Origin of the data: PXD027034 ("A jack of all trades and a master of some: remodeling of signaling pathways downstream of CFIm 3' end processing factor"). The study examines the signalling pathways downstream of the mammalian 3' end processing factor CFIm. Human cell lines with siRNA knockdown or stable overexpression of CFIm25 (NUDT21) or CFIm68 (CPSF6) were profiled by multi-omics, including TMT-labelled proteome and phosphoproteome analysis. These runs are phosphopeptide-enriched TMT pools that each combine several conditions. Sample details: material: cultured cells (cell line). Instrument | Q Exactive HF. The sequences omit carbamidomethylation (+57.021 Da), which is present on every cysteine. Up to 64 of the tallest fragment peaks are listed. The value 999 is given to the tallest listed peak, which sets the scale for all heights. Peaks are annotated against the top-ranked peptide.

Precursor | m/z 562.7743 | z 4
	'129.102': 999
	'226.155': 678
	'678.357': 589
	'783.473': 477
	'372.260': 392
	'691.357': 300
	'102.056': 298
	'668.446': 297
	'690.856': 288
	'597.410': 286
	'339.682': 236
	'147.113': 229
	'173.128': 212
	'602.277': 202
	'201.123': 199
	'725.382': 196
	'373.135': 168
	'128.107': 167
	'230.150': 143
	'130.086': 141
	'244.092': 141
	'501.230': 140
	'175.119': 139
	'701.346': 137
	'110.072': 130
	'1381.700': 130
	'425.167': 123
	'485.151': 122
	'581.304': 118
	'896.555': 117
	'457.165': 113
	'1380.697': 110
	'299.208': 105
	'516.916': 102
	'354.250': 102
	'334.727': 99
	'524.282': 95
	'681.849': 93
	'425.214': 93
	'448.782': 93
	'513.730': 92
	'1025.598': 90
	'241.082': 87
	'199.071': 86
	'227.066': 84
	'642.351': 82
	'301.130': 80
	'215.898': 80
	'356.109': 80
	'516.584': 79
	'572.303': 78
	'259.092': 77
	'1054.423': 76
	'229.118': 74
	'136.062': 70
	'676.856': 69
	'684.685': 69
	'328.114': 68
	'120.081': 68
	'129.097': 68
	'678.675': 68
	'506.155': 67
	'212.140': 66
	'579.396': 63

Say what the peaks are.
y_1 at 147.113, y_3 at 372.260, y_5 at 597.410, y_5^2 at 299.208, y_6 at 668.446, y_6^2 at 334.727, y_7 at 783.473, y_8 at 896.555, y_8^2 at 448.782, y_9 at 1025.598, y_11^2 at 642.351, y_13^3 at 516.584, b_2 at 201.123, b_5 at 572.303, b_6 at 701.346, y_1-H2O at 129.102, y_1-NH3 at 130.086, y_3-H2O at 354.250, y_12-H3PO4^2 at 676.856, y_13-H3PO4^2 at 725.382, a_2 at 173.128, internal NEE at 373.135, internal KNEE at 501.230, Imm-E at 102.056, y_13^3 iso1 at 516.916

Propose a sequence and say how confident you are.
VTKNEEPS(+79.97)EEEIDAPKPKK
P(correct): 99%

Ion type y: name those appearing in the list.
y1, y3, y5, y6, y7, y8, y9, y11 and y13.